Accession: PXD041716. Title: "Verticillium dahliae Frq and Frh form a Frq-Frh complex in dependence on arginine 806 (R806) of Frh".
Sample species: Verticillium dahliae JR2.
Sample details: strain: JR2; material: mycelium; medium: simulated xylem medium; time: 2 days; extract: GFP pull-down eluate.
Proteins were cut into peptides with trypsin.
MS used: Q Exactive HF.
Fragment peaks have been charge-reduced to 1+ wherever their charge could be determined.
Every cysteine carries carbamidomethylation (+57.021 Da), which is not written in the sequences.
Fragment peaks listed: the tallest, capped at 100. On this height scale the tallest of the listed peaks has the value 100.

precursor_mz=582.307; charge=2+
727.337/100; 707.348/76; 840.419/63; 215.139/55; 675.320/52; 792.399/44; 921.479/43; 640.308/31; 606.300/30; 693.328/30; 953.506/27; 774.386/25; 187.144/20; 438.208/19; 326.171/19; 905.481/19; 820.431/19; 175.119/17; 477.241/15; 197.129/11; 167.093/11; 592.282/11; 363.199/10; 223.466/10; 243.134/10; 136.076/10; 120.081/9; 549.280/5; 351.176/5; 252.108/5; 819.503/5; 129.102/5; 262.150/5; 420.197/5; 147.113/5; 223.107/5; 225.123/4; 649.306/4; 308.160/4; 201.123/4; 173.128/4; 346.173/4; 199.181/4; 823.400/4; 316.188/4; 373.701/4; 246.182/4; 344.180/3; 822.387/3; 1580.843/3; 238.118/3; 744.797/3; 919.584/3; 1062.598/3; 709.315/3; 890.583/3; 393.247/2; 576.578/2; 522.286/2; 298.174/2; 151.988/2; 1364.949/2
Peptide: EITITGWSTR
Posterior probability: 99%
Alternatives: none close
Modifications: none
Chemical formula: C51H82N14O17
Calculated monoisotopic mass: 1162.5982 Da
Intensity explained: 33%
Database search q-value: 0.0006
Protein match: Mandelate racemase/muconate lactonizing enzyme C-terminal domain-containing protein (BJF96_g3014, A0A2J8F7A9)
Position in protein: 4-13
Organism: Verticillium dahliae
Peptide ends: one end was not made by the enzyme
Order taken from the database: E1-I2, S8-T9
Peak assignments:
ion	m/z
y(1) +R	175.119
y(3) +ST	363.199
y(4) +W	549.280
y(5) +G	606.300
y(6) +T	707.348
y(7) +I	820.431
y(8) +T	921.479
b(2) +EI	243.134
b(3) +T	344.180
y(3)-NH3	346.173
b(2)-H2O	225.123
b(3)-H2O	326.171
a(2)	215.139
a(3)	316.188